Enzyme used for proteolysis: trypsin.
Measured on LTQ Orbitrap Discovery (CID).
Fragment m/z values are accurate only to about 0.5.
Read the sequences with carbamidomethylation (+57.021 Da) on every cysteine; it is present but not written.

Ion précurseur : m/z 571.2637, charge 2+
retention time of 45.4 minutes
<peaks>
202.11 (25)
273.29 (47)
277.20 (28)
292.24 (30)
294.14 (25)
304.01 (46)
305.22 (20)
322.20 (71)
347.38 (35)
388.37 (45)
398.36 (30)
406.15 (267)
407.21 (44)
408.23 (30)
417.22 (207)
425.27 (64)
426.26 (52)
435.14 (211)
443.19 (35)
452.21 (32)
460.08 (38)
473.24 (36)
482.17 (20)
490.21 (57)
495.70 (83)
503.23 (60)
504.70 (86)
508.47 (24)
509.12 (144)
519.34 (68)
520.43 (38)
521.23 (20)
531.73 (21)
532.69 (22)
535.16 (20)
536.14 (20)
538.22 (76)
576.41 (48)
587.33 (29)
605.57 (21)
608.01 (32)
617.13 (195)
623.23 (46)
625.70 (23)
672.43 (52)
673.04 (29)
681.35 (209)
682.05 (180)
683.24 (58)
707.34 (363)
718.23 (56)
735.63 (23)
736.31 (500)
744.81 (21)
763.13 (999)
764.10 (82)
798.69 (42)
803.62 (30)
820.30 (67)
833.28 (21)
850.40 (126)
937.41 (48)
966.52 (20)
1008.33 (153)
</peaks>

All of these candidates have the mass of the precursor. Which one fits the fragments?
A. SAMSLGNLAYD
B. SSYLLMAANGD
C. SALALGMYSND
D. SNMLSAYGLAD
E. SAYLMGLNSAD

E
b and y ions matched to peaks: 2 for A, 2 for B, 1 for C, 4 for D and 13 for E.

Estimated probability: 0.99
Fragment matches: [(292.24, "y3"), (294.14, "a3"), (304.01, "b3-H2O"), (322.20, "b3"), (406.15, "y4"), (417.22, "b4-H2O"), (435.14, "b4"), (519.34, "y5"), (623.23, "b6"), (707.34, "y7"), (736.31, "b7"), (820.30, "y8"), (833.28, "b8-NH3"), (850.40, "b8"), (937.41, "b9"), (1008.33, "b10")]